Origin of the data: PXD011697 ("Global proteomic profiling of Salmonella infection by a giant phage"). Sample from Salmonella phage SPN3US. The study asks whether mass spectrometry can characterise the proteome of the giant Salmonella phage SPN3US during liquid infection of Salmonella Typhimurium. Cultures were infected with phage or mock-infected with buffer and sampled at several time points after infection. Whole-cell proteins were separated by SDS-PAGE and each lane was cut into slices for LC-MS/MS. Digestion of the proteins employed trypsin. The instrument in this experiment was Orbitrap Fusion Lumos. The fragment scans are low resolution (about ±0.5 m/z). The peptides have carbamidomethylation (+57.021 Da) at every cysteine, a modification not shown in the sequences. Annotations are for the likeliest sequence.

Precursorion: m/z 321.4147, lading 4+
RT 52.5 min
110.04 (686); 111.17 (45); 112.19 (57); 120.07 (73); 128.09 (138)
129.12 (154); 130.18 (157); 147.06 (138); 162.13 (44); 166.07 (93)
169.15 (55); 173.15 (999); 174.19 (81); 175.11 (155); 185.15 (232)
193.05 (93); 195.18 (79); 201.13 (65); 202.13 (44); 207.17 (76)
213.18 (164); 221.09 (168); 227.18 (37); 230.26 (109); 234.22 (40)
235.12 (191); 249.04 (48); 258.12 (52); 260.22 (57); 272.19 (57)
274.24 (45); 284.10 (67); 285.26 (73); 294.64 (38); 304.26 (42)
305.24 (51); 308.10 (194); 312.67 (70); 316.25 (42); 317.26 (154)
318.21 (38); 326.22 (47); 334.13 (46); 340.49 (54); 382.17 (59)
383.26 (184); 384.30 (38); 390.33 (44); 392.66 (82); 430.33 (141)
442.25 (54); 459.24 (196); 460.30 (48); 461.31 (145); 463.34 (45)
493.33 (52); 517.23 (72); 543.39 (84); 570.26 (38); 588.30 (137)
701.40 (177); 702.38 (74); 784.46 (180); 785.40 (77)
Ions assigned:
173.15 → a2+
110.04 → imm. H
459.24 → y3+
701.40 → y5+
175.11 → y1+
317.26 → precursor-H2O++++
588.30 → y4+
230.26 → y3++
702.38 → y5+ iso1
120.07 → imm. F
201.13 → b2+
442.25 → y3-NH3+
493.33 → y7++
460.30 → y3+ iso1
570.26 → y4-H2O+
Possible peptides:
  SIPHM[+15.9949]LEHFR, probability 98%
Modifications: oxidation on M5
Chemical formula: C57H87N17O15S
Calculated mass: 1281.6288 Da
Error: +0.7 ppm
Cleavages seen: 6 of 9
Observed mass: 1281.630 Da
Residues the ladder does not order: S1-I2, H4-M5, H8-F9